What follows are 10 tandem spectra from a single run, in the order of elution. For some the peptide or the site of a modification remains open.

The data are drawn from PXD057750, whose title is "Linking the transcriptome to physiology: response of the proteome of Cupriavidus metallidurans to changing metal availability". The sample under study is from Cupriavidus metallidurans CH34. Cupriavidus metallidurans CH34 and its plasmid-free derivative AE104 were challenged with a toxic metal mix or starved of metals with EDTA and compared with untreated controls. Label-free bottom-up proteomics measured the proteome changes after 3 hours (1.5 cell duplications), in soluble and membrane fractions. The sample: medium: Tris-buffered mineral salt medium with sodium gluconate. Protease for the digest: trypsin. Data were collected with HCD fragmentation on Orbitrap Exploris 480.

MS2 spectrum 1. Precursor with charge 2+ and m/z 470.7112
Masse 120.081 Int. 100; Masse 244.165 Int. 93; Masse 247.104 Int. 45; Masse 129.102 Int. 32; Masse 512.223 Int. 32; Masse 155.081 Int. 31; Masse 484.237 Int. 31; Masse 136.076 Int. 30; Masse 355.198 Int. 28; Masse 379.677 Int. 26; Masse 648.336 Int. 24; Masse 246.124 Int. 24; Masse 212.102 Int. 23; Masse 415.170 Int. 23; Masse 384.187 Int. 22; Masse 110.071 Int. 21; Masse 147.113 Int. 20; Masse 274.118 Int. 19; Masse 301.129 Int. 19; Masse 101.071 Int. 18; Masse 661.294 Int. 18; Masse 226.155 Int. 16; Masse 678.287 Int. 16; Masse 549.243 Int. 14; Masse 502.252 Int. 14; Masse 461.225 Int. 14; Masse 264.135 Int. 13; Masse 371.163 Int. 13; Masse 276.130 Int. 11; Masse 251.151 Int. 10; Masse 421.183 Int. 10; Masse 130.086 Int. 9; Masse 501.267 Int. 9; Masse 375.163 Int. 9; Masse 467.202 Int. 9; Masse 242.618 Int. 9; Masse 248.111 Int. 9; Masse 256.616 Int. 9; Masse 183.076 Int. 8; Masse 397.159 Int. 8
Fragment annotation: [(384.187, "y3 +HID"), (661.294, "y5 +NY"), (379.677, "y6^2 +P"), (183.076, "b2 +[Glu->pyro-Glu]-EA"), (371.163, "y6-NH3^2"), (155.081, "a2"), (110.071, "H immonium"), (136.076, "Y immonium")]
Leading candidate: [Glu->pyro-Glu]-EAPNYHID
Certainty: 40%

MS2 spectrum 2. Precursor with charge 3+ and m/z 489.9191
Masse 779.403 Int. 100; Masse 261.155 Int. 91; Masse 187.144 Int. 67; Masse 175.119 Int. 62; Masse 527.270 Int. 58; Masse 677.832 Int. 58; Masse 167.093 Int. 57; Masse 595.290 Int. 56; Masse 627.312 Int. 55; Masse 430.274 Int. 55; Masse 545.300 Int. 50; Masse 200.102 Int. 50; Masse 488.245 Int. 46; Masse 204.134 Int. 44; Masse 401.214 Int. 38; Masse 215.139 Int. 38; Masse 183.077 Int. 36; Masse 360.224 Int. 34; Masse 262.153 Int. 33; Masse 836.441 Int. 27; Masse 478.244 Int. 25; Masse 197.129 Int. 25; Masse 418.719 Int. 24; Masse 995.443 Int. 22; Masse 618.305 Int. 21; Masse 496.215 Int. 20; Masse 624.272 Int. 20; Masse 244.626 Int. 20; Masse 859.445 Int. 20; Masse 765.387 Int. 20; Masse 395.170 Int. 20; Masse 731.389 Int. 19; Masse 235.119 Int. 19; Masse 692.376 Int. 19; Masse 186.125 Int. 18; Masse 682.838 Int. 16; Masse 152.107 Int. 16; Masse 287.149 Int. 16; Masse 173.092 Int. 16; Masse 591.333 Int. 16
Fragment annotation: [(204.134, "y2 +GK"), (261.155, "y3 +G"), (360.224, "y4 +V"), (618.305, "y6 +EE"), (731.389, "y7 +I"), (859.445, "y8 +Q"), (527.270, "y9^2 +H[Carbamidomethyl]"), (627.312, "y11^2 +AE"), (677.832, "y12^2 +T"), (215.139, "b2 +LT"), (186.125, "y2-H2O"), (197.129, "b2-H2O"), (595.290, "b10-H2O^2"), (187.144, "a2"), (173.092, "TA internal"), (496.215, "TAEH[Carbamidomethyl] internal")]
Leading candidate: LTAEH[Carbamidomethyl]QIEEVGGK
Certainty: 75%

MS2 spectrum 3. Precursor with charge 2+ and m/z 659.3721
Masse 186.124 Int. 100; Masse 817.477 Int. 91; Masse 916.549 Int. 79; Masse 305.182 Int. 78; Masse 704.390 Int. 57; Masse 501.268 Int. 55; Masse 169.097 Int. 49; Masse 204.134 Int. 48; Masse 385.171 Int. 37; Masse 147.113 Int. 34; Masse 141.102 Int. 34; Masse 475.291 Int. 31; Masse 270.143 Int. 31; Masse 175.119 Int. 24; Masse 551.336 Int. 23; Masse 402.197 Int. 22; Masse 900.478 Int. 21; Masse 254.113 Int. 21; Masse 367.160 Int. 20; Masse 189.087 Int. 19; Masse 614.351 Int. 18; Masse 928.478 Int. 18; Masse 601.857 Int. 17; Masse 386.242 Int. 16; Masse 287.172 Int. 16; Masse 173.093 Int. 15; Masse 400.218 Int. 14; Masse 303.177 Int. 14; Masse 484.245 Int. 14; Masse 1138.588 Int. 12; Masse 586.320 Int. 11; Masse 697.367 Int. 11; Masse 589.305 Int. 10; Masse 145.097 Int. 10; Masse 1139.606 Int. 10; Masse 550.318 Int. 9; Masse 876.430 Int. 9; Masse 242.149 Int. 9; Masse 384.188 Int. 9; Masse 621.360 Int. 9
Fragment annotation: [(147.113, "y1 +K"), (204.134, "y2 +G"), (305.182, "y3 +T"), (475.291, "y5 +GI"), (704.390, "y7 +TQ"), (817.477, "y8 +I"), (916.549, "y9 +V"), (551.336, "y10^2 +K[Carbamidomethyl]"), (601.857, "y11^2 +T"), (402.197, "b3 +DTK[Carbamidomethyl]"), (501.268, "b4 +V"), (614.351, "b5 +I"), (900.478, "b8 +TQG"), (586.320, "b11^2 +ITG"), (186.124, "y2-H2O"), (287.172, "y3-H2O"), (384.188, "b3-H2O"), (385.171, "b3-NH3"), (484.245, "b4-NH3"), (189.087, "a2"), (386.242, "TK[Carbamidomethyl]V internal"), (400.218, "ITQG internal")]
Leading candidate: DTK[Carbamidomethyl]VITQGITGK
Certainty: 75%

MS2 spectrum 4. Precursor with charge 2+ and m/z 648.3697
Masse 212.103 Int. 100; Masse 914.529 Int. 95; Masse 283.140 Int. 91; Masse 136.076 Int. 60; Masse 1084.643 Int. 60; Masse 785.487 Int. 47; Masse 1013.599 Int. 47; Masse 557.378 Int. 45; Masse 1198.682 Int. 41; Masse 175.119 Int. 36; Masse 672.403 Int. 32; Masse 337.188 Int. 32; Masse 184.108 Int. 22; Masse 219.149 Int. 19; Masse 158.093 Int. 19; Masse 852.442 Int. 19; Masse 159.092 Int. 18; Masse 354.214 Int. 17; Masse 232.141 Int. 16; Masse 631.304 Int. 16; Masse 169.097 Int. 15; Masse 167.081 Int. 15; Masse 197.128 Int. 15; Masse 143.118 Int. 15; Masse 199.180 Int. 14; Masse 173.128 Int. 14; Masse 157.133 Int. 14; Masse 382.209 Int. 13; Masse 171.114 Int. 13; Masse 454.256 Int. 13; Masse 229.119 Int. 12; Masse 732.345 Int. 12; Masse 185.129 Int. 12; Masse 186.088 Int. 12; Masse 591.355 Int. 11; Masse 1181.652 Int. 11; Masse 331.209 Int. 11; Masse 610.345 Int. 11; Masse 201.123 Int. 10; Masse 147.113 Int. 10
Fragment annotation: [(175.119, "y1 +R"), (232.141, "y2 +G"), (331.209, "y3 +V"), (557.378, "y5 +LL"), (672.403, "y6 +D"), (785.487, "y7 +L"), (914.529, "y8 +E"), (1013.599, "y9 +V"), (1084.643, "y10 +A"), (1198.682, "y11 +N"), (212.103, "b2 +PN"), (283.140, "b3 +A"), (382.209, "b4 +V"), (852.442, "b8"), (158.093, "y1-NH3"), (1181.652, "y11-NH3"), (184.108, "a2"), (354.214, "a4"), (143.118, "AV-CO internal"), (171.114, "AV internal"), (186.088, "NA internal"), (201.123, "VE-CO internal"), (229.119, "VE internal")]
Leading candidate: PNAVELDLLVGR
Certainty: 99%

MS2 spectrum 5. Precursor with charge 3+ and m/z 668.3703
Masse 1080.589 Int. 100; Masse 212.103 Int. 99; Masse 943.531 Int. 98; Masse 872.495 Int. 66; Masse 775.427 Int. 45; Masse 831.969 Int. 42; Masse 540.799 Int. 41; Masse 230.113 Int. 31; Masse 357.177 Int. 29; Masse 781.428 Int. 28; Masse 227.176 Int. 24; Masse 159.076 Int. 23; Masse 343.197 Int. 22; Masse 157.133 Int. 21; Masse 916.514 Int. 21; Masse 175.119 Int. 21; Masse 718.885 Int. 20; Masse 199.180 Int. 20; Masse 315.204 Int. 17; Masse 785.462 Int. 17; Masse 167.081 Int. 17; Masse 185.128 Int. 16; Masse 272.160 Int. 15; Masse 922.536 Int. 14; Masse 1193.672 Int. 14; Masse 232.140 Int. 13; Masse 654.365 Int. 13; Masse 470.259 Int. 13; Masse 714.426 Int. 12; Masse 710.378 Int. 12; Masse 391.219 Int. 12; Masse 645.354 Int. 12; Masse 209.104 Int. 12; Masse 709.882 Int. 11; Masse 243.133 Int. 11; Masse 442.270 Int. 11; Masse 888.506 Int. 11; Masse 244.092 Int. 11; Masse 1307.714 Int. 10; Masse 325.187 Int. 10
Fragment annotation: [(175.119, "y1 +R"), (442.270, "y4 +APV"), (781.428, "y7 +PQN"), (391.219, "y7^2"), (325.187, "b4"), (710.378, "y13-H2O^2")]
Leading candidate: AGPVGAIDISIDLPQNAPVR
Certainty: 60%

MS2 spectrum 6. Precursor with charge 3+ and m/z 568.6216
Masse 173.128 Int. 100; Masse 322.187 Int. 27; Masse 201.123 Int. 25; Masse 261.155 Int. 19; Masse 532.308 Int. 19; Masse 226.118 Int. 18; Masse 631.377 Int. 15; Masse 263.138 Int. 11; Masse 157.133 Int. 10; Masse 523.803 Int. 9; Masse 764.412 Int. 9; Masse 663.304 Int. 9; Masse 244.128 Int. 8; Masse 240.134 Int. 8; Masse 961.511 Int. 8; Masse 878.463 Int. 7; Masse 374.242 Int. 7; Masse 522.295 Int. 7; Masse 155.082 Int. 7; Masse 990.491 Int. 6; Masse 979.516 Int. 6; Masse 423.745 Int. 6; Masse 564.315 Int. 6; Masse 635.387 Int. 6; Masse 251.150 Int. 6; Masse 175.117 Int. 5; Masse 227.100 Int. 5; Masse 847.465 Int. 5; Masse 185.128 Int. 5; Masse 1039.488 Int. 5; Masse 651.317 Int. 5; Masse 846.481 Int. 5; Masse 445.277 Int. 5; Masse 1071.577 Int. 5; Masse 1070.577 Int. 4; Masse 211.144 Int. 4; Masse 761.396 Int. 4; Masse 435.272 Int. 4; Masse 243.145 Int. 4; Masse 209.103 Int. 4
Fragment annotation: [(175.117, "y1 +R"), (322.187, "y2 +F"), (651.317, "y5 +VN[Deamidated]D"), (990.491, "y8 +PEI"), (185.128, "b2 +AL"), (157.133, "a2")]
Leading candidate: ALEASEIPEIVN[Deamidated]DFR
Certainty: 55%

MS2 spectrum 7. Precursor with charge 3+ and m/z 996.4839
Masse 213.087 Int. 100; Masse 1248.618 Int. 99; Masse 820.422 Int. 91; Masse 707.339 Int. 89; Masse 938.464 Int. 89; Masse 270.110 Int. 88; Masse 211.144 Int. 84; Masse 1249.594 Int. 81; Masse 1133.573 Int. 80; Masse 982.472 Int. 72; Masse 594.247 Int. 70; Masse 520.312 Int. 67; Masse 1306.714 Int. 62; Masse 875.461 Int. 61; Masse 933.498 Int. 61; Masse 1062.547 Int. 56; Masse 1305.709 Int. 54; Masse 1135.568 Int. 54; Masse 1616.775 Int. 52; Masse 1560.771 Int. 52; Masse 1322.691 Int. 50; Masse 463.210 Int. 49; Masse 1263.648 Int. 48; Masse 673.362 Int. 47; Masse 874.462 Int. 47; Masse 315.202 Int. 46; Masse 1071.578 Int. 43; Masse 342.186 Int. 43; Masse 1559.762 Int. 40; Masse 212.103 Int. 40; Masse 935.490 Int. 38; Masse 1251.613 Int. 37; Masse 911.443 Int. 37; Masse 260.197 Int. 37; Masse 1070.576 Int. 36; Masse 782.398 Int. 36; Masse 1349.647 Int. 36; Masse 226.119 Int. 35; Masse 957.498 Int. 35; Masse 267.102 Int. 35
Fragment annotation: [(463.210, "y3 +C[Carbamidomethyl]QR"), (594.247, "y4 +M"), (707.339, "y5 +L"), (820.422, "y6 +I"), (933.498, "y7 +I"), (1062.547, "y8 +E"), (1133.573, "y9 +A"), (1248.618, "y10 +D"), (1559.762, "y13 +PDV"), (1616.775, "y14 +G"), (782.398, "b7"), (911.443, "b8 +E"), (982.472, "b9 +A"), (1135.568, "b11-NH3"), (226.119, "AGP internal"), (270.110, "GPD internal"), (1560.771, "y13 iso1")]
Leading candidate: QFHQLGAEALGFAGPDVDAEIILMC[Carbamidomethyl]QR isolated at M+1
Certainty: 70%
Not ruled out: QFHQ[Deamidated]LGAEALGFAGPDVDAEIILMC[Carbamidomethyl]QR (prob. 15%)
Either deamidation, or the instrument picked a heavier isotope.

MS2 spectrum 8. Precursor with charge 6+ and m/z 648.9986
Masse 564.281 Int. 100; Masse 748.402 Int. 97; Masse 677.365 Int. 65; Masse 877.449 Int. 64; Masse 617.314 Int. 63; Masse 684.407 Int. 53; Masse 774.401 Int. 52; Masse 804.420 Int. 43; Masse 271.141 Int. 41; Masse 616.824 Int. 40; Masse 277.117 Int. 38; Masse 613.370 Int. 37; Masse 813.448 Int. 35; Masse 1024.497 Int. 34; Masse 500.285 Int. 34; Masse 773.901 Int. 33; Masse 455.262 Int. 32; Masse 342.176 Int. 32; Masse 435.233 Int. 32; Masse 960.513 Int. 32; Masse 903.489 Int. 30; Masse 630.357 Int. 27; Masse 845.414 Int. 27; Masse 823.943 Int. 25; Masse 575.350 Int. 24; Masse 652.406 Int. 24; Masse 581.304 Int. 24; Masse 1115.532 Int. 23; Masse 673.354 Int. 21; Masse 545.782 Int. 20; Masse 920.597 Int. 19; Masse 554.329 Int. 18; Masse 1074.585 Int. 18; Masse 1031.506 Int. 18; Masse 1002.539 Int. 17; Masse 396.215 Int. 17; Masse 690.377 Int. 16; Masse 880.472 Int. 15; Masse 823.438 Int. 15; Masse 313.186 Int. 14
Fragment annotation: [(396.215, "y6^2"), (545.782, "y9^2 +ALD"), (581.304, "y10^2 +A"), (616.824, "y11^2 +A"), (673.354, "y12^2 +L"), (1031.506, "b19^2"), (1115.532, "b21^2 +PA"), (617.314, "y5-H2O"), (774.401, "y6-NH3")]
Leading candidate: FTLFEHHGATVVVDDAHNAPALEALAAALDRFPSER isolated at M+1
Certainty: 60%

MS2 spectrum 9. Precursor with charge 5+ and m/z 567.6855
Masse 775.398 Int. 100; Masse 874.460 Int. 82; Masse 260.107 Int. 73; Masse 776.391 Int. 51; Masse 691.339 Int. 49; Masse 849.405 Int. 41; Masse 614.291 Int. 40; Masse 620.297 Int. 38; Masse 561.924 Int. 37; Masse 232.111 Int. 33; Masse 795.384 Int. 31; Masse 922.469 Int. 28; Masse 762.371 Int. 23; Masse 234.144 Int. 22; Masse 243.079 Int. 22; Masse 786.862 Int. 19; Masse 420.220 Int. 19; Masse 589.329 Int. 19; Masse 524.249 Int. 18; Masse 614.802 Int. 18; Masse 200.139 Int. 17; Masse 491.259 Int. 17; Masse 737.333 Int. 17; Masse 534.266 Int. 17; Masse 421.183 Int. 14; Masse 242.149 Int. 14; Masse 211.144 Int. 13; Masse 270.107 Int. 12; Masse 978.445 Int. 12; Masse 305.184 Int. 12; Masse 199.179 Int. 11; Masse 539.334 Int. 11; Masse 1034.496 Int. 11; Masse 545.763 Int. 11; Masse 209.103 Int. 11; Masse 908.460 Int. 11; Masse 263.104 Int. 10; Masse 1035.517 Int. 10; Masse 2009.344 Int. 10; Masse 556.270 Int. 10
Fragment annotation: [(545.763, "y10^2"), (614.291, "y11^2 +H"), (737.333, "y13^2 +MD"), (786.862, "y14^2 +V"), (209.103, "b2 +AH"), (421.183, "b4 +PD"), (534.266, "b5 +I"), (795.384, "b7 +FN"), (908.460, "b8 +I")]
Leading candidate: AHPDIFNILLQVMDHGSLTDNN[Deamidated]GRR
Certainty: 70%
Not ruled out: AHPDIFNILLQVMDHGSLTDN[Deamidated]NGRR (prob. 15%)
Positional isomers that this scan does not fully resolve.

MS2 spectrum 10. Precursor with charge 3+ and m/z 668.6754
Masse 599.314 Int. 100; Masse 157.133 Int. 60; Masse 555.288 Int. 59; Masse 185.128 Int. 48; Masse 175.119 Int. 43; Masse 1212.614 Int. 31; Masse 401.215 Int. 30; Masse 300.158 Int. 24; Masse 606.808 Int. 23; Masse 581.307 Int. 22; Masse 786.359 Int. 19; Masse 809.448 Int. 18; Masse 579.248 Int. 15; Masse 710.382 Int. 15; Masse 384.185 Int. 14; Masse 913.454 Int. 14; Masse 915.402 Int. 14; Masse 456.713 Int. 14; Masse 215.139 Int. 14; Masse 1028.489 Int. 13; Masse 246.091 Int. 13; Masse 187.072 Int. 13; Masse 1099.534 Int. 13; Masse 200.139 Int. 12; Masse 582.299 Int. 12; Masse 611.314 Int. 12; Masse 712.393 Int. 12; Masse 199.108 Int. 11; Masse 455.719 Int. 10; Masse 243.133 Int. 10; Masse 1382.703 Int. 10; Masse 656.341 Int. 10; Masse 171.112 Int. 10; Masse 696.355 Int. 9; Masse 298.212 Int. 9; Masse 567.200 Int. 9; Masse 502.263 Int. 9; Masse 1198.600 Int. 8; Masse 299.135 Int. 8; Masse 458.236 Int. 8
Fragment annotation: [(175.119, "y1 +R"), (401.215, "y3 +PE"), (502.263, "y4 +T"), (599.314, "y5 +P"), (300.158, "y5^2"), (712.393, "y6 +I"), (185.128, "b2 +AI"), (1028.489, "b10"), (384.185, "y3-NH3"), (581.307, "y5-H2O"), (582.299, "y5-NH3"), (157.133, "a2"), (171.112, "PT-CO internal"), (187.072, "AD internal"), (199.108, "PT internal"), (246.091, "MN internal")]
Leading candidate: AIMNLADALDTYIPTPER
Certainty: 90%